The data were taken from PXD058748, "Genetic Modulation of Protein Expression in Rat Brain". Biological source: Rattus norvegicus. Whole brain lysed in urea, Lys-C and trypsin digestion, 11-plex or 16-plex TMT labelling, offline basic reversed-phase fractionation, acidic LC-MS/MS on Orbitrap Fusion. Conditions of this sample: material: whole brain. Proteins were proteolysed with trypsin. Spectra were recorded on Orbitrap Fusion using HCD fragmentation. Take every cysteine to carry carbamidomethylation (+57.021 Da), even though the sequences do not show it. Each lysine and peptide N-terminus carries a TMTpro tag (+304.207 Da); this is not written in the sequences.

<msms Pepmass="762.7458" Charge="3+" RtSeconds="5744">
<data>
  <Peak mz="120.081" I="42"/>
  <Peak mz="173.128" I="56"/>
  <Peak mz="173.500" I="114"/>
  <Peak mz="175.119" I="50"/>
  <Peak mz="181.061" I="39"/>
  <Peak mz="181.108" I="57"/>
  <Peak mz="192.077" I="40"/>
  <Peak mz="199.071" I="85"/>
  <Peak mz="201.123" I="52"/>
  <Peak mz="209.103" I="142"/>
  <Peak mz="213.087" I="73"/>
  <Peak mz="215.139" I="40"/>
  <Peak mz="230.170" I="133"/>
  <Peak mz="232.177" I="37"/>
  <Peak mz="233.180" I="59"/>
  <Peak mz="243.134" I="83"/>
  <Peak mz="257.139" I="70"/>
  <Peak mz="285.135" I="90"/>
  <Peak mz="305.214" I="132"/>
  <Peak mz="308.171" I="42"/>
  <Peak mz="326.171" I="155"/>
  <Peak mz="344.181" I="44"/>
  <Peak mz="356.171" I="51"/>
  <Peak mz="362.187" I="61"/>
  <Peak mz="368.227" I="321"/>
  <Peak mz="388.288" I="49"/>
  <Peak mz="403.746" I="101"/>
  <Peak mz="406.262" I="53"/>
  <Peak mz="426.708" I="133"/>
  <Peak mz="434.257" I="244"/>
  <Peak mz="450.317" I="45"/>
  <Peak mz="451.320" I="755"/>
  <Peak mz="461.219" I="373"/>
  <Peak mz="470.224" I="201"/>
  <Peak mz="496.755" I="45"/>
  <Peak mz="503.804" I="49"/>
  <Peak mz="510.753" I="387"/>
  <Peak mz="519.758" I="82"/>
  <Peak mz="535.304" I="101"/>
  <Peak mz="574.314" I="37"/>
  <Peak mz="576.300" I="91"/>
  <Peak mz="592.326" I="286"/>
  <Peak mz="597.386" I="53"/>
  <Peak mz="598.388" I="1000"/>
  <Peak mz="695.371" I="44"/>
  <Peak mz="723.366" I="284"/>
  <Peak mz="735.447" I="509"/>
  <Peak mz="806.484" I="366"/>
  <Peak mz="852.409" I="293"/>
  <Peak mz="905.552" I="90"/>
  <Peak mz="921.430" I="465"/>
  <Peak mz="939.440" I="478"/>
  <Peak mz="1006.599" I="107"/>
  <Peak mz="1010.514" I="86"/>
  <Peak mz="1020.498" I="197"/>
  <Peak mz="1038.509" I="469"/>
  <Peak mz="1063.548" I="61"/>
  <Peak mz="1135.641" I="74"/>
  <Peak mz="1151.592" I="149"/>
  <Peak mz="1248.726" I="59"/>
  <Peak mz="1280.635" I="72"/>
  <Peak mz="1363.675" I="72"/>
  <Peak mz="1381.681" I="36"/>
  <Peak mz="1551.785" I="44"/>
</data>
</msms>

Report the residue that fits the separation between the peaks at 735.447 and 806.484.
The residue matching the gap of 71.037 is alanine (A), residue mass 71.037.

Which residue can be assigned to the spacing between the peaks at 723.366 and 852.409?
The difference is 129.043, which corresponds to glutamate (E), residue mass 129.043.

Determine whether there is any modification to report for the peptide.
Negative.

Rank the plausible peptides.
ETGMESVIETVAHFK
Estimated probability: 0.99

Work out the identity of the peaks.
m/z 451.320: y1
m/z 598.388: y2
m/z 735.447: y3
m/z 368.227: y3(2+)
m/z 806.484: y4
m/z 403.746: y4(2+)
m/z 905.552: y5
m/z 1006.599: y6
m/z 503.804: y6(2+)
m/z 1135.641: y7
m/z 1248.726: y8
m/z 434.257: b1
m/z 535.304: b2
m/z 592.326: b3
m/z 723.366: b4
m/z 852.409: b5
m/z 939.440: b6
m/z 1038.509: b7
m/z 1151.592: b8
m/z 1280.635: b9
m/z 1381.681: b10
m/z 1551.785: b12
m/z 574.314: b3-H2O
m/z 921.430: b6-H2O
m/z 1020.498: b7-H2O
m/z 1363.675: b10-H2O
m/z 406.262: a1
m/z 695.371: a4
m/z 1010.514: a7
m/z 173.128: int. TV-CO
m/z 181.108: int. AH-CO
m/z 201.123: int. TV
m/z 209.103: int. AH
m/z 215.139: int. IE-CO
m/z 243.134: int. IE
m/z 257.139: int. HF-CO
m/z 285.135: int. HF
m/z 308.171: int. VAH
m/z 326.171: int. IET-H2O
m/z 344.181: int. IET
m/z 356.171: int. AHF
m/z 120.081: imm. F
m/z 305.214: cleaved tag

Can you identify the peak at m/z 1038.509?
mz=1038.509; ion=b7; description=the first 7 residues (ETGMESV), charge 1+

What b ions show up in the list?
b1, b2, b3, b4, b5, b6, b7, b8, b9, b10 and b12.

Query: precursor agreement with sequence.
The calculated m/z comes out at 762.7480, for an error of -2.9 ppm.

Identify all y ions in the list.
y1, y2, y3, y4, y5, y6, y7 and y8.